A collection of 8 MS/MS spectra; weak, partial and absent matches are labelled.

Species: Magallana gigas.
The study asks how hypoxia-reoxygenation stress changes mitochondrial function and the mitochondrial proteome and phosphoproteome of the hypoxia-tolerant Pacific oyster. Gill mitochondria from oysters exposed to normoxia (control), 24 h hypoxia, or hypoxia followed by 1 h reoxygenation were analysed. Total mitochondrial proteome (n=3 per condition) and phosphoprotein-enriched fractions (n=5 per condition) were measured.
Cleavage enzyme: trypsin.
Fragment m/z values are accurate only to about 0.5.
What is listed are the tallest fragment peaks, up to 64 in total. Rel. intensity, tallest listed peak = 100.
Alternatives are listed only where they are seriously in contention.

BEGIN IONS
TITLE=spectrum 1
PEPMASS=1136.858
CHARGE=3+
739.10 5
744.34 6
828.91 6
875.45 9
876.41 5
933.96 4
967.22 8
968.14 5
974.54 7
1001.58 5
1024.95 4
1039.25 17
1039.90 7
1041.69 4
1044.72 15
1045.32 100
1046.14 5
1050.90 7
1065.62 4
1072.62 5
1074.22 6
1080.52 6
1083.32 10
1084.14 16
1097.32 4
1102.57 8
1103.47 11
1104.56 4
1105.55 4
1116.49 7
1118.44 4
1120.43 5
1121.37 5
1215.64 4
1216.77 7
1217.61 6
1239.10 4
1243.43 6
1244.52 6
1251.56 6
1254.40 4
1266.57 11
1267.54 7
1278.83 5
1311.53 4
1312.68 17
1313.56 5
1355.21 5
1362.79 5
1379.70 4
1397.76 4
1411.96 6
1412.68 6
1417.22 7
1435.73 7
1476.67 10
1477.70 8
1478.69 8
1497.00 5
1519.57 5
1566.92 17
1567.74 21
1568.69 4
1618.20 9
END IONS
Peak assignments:
- y6, 744.34
- y7, 875.45
- y7 iso1, 876.41
- y8, 974.54
- y18²⁺, 1083.32
- y9, 1103.47
- y9 iso1, 1104.56
- b11, 1243.43
- y10, 1266.57
- a12, 1312.68
- y11, 1379.70
- y24²⁺, 1417.22
- y12, 1476.67
- y12 iso1, 1477.70
- y27²⁺, 1566.92
- b28²⁺, 1618.20
Best hit: LYPSDDSTVHQPGEYDQPLYEVMQEALQR [near certain]
Residues whose order the peaks leave open: L1-Y2, P3-D5, D6-Q11, P12-Q17, Q24-Q28

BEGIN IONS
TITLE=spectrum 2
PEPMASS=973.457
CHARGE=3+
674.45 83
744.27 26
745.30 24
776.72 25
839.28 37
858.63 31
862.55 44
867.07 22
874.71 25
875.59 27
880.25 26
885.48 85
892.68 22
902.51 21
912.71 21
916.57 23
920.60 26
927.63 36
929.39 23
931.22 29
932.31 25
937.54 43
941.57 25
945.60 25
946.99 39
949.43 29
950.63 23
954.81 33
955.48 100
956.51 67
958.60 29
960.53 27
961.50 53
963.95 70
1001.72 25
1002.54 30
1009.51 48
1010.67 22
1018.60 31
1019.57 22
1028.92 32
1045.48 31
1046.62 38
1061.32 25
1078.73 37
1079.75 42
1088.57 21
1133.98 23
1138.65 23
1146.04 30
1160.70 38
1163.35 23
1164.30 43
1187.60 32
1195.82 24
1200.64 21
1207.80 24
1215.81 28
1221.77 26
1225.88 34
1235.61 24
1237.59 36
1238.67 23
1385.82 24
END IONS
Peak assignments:
- y8, 862.55
- y17²⁺, 929.39
- b17²⁺, 955.48
- y9, 1009.51
- y9 iso1, 1010.67
- b18²⁺, 1028.92
- b9, 1061.32
- b20²⁺, 1133.98
- y10, 1138.65
- b21²⁺, 1207.80
- y11, 1237.59
- y11 iso1, 1238.67
Best hit: M[Oxidation]MQTNQPDVYATGDIVEFPLFSVGDK [long shot] or MM[Oxidation]QTNQPDVYATGDIVEFPLFSVGDK [long shot]
Too few site-determining ions to place the modification firmly.

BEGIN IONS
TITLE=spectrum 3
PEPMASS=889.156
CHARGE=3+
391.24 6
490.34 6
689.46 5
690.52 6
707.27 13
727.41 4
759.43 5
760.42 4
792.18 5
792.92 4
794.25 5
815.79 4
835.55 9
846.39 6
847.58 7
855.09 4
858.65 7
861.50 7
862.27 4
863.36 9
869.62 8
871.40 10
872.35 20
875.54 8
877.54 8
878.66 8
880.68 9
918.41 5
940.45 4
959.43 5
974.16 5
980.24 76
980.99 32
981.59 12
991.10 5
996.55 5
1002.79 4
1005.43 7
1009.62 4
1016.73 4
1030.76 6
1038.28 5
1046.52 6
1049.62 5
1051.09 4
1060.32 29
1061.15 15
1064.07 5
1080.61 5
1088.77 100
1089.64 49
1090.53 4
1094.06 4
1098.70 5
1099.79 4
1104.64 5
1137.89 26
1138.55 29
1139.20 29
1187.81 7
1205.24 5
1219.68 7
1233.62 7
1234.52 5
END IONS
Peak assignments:
- b4, 391.24
- b5, 490.34
- b7, 707.27
- y6, 727.41
- b16²⁺, 792.92
- y19²⁺, 980.24
- y20²⁺, 1060.32
- y21²⁺, 1088.77
- y22²⁺, 1138.55
Best hit: GYAVVGC[Carbamidomethyl]PPDIMGIGPAVAIPELLKK [very likely]
Residues whose order the peaks leave open: G1-V4, P8-P16, A17-I20, P21-K26

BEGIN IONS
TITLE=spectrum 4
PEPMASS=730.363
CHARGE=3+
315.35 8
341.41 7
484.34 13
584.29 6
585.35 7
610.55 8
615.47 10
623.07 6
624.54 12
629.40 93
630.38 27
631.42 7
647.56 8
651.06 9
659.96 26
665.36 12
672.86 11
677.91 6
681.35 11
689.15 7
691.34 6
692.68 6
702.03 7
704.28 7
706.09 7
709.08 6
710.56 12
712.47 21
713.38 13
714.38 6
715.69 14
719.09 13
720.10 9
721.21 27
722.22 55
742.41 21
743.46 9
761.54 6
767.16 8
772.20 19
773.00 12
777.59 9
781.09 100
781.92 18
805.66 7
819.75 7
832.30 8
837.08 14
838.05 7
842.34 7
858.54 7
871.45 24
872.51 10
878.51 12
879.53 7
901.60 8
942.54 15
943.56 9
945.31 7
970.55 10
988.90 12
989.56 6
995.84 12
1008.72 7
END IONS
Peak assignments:
- y5²⁺, 315.35
- b11-H2O²⁺, 615.47
- b11²⁺, 624.54
- y5, 629.40
- b12-H2O²⁺, 651.06
- b12²⁺, 659.96
- y6, 742.41
- y6 iso1, 743.46
- b14²⁺, 781.09
- y14²⁺, 837.08
- y7, 871.45
- y7 iso1, 872.51
- y15²⁺, 901.60
- y8, 942.54
- y8 iso1, 943.56
Best hit: GENSELVKDQFAELPEEVR [very likely]
Residues whose order the peaks leave open: G1-S4, L6-F11, P15-R19

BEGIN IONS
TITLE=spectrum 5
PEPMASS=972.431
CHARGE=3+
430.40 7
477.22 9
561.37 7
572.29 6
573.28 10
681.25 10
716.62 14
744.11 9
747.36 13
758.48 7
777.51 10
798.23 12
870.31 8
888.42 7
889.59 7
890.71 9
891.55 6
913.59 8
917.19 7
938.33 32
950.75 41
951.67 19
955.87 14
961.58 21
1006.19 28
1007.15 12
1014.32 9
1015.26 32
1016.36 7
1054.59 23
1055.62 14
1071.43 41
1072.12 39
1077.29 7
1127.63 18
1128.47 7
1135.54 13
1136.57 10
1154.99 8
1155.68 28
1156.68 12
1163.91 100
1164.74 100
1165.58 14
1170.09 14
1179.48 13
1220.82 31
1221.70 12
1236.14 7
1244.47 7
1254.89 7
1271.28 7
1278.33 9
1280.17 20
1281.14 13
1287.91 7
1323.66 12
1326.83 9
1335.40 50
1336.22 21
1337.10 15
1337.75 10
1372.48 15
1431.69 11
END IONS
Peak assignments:
- b4, 477.22
- b5-H2O, 572.29
- b5-NH3, 573.28
- a7, 747.36
- b8-H2O, 870.31
- b8, 888.42
- y16²⁺, 950.75
- y17²⁺ or y8-H2O, 1014.32
- y18²⁺, 1071.43
- y20²⁺, 1163.91
- y9, 1179.48
Best hit: SC[Carbamidomethyl]NDLGQLQSC[Carbamidomethyl]TAADDFVYHC[Carbamidomethyl]VLNK [very likely]
Residues whose order the peaks leave open: S1-D4, G6-Q7, S10-D16, F17-K25

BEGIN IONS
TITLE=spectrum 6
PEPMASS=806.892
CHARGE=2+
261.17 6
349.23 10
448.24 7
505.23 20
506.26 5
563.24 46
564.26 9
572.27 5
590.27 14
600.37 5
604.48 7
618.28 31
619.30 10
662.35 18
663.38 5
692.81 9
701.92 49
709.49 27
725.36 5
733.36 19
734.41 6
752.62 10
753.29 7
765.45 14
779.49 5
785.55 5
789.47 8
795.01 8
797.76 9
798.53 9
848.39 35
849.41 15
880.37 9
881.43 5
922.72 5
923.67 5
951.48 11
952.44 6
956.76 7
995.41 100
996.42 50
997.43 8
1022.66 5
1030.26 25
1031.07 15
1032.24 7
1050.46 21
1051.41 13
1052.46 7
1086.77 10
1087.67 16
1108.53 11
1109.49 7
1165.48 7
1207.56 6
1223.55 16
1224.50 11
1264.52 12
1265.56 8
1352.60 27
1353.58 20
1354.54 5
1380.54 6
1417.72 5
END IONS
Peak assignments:
- b2, 261.17
- y3, 349.23
- y4, 448.24
- b4, 505.23
- b4 iso1, 506.26
- y5, 563.24
- y5 iso1, 564.26
- a5, 590.27
- b5-H2O, 600.37
- b5, 618.28
- b5 iso1, 619.30
- y6, 662.35
- y6 iso1, 663.38
- y7, 733.36
- y7 iso1, 734.41
- b6, 765.45
- p-H2O²⁺, 797.76
- y8, 848.39
- y8 iso1, 849.41
- b7, 880.37
- b7 iso1, 881.43
- b8, 951.48
- b8 iso1, 952.44
- y9, 995.41
- y9 iso1, 996.42
- b9, 1050.46
- b9 iso1, 1051.41
- y10, 1108.53
- y10 iso1, 1109.49
- b10, 1165.48
- y11, 1223.55
- y11 iso1, 1224.50
- b11, 1264.52
- b11 iso1, 1265.56
- y12, 1352.60
- y12 iso1, 1353.58
Best hit: FIEDIFDAVDVDSK [near certain]
Residues whose order the peaks leave open: F1-I2, D12-K14

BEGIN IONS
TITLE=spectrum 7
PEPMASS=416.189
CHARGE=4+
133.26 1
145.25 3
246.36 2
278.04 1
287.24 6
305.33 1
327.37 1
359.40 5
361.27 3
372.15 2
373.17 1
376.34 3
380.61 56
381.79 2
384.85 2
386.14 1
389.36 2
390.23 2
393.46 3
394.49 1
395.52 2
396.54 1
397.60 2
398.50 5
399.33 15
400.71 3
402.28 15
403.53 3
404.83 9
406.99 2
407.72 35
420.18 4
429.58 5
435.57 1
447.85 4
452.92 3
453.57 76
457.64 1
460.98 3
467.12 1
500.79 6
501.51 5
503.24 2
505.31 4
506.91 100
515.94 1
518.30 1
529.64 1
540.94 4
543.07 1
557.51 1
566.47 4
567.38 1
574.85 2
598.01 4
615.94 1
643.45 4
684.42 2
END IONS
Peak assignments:
- b2, 145.25
- y3, 359.40
- y10³⁺, 399.33
- y11³⁺, 453.57
- y8²⁺, 460.98
- b8²⁺ or y12³⁺, 506.91
- y9²⁺, 540.94
- y10²⁺, 598.01
Best hit: GSC[Carbamidomethyl]YNC[Carbamidomethyl]NRPGHIAR [near certain]
Residues whose order the peaks leave open: G1-S2, N7-H11, I12-R14

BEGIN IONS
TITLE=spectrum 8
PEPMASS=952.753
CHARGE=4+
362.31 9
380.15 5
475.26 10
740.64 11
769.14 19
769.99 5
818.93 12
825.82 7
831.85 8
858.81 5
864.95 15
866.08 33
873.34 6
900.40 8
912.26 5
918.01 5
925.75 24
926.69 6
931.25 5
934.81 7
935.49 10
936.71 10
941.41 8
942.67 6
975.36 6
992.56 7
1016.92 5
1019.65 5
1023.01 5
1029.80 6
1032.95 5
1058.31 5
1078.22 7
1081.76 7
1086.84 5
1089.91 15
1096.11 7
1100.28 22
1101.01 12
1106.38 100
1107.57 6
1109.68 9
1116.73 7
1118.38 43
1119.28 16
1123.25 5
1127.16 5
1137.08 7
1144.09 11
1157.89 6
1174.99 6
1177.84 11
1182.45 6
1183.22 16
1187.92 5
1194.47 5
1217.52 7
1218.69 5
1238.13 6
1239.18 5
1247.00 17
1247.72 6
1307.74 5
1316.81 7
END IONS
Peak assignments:
- b3, 380.15
- b4-H2O, 475.26
- y13²⁺, 740.64
- y14²⁺, 769.14
- y15²⁺, 818.93
- y23³⁺, 831.85
- b8-H2O, 900.40
- y17²⁺, 925.75
- y18²⁺, 975.36
- y20²⁺, 1089.91
- y31³⁺, 1106.38
- y21²⁺ or b10, 1118.38
- b11, 1217.52
- y23²⁺, 1247.00
- b12, 1316.81
Best hit: DYTLPLSQAEVVQEGNDVTLVGWGTQVHVLLEVAK [very likely]
Residues whose order the peaks leave open: D1-T3, P5-V11, Q13-G15, N16-D17, T19-L20, W23-K35